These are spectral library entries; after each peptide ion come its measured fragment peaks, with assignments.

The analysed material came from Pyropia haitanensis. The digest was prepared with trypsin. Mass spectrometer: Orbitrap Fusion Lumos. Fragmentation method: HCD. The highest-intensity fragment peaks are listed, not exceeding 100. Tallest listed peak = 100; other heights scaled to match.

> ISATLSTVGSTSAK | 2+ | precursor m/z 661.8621
m=173.127;h=23 <a2>
m=178.242;h=66
m=183.110;h=14 <b2-H2O>
m=239.524;h=15
m=242.112;h=20
m=254.152;h=22 <b3-H2O>
m=355.199;h=33 <b4-H2O>
m=373.201;h=21 <b4>
m=550.292;h=45 <y6>
m=649.350;h=23 <y7>
m=750.408;h=31 <y8>
m=837.439;h=100 <y9>
m=950.515;h=44 <y10>
m=1051.550;h=34 <y11>
m=1052.577;h=22
m=1122.590;h=21 <y12>
m=1209.615;h=35 <y13>
Match probability: 99%